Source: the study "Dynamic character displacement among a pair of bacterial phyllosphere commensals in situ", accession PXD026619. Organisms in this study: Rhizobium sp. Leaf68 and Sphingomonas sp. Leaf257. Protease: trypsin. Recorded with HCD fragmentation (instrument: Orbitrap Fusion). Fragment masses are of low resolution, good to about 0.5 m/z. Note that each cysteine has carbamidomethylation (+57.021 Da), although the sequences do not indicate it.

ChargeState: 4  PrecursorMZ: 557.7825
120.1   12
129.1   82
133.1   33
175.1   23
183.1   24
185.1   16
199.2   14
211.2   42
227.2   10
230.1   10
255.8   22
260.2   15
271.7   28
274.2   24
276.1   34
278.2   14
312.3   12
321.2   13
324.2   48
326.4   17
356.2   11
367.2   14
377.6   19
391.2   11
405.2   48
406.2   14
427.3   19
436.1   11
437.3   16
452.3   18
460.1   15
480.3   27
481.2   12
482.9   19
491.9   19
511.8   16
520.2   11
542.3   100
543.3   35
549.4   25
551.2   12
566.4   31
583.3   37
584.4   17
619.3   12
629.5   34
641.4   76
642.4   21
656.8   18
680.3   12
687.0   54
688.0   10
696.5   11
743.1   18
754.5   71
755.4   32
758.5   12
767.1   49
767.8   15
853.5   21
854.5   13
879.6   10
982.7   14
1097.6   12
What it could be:
- MKPLLICDCDEVLVHMVR: confident, 99%
Mods: only the fixed ones | Formula: C95H162N26O27S4 | Theoretical neutral mass: 2227.0986 Da | Mass error: +1.0 ppm | Measured neutral mass: 2227.101 Da | Order not shown by the fragments: M1-K2, P3-L5
Peak assignments:
y(1)	175.1
y(2)	274.2
y(3)	405.2
y(4)	542.3
y(4)++	271.7
y(5)	641.4
y(5)++	321.2
y(6)	754.5
y(7)	853.5
y(7)++	427.3
y(8)	982.7
y(8)++	491.9
y(9)	1097.6
y(10)++	629.5
y(11)++	687.0
y(12)++	767.1
b(2)	260.2
b(5)	583.3
b(6)	696.5
b(9)++	566.4
y(9)++ or y(13)+++	549.4
y(3) isotope	406.2
y(4) isotope	543.3
b(5) isotope	584.4
y(5) isotope	642.4
y(6) isotope	755.4
y(7) isotope	854.5